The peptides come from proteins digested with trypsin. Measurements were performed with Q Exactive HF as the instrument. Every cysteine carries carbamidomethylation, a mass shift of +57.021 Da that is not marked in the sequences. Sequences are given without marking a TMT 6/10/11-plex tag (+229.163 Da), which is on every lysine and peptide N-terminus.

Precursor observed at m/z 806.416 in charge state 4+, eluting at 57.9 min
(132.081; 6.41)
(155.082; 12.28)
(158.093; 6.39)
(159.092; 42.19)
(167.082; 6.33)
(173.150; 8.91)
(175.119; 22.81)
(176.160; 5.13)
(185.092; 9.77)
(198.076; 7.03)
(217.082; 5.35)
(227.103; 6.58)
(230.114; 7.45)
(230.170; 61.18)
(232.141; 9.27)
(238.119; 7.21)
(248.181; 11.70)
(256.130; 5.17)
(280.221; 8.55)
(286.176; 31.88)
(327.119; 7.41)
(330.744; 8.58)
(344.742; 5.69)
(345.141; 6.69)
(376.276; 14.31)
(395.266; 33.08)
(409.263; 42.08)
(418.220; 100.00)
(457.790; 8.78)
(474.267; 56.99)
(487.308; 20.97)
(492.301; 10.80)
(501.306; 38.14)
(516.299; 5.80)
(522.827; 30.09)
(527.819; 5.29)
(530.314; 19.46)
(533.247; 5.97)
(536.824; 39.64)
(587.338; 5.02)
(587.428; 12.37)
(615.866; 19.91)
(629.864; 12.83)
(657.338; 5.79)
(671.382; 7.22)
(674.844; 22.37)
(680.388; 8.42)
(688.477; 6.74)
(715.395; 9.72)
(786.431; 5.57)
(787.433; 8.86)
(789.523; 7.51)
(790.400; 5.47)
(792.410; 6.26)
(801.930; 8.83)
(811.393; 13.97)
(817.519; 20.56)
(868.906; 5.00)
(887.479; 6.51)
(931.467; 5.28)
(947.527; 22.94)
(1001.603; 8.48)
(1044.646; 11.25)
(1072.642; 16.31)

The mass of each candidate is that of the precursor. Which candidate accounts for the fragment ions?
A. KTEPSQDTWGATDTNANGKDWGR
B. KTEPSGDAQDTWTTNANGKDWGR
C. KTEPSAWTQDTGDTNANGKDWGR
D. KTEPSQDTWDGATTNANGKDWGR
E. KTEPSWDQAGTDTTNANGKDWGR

Answer: C

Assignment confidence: 0.99
Identified fragments:
- 158.093: y1-NH3
- 159.092: immonium W
- 167.082: int(PS-H2O)
- 175.119: y1
- 185.092: int(PS)
- 217.082: int(DT)
- 227.103: int(EP)
- 230.114: int(TQ)
- 230.170: tag ion
- 232.141: y2
- 238.119: int(PSA-H2O)
- 256.130: int(PSA)
- 344.742: b2++
- 345.141: int(TQD)
- 409.263: b3++
- 418.220: y3
- 457.790: b4++
- 474.267: y6++
- 492.301: b5-H2O++
- 501.306: b5++
- 527.819: b6-H2O++
- 530.314: int(GKD)
- 533.247: y4
- 536.824: b6++
- 587.428: b1
- 629.864: b7++
- 671.382: b8-H2O++
- 680.388: b8++
- 688.477: b2
- 789.523: a3
- 801.930: b10++
- 817.519: b3
- 947.527: y6
- 1001.603: b5
- 1044.646: a6
- 1072.642: b6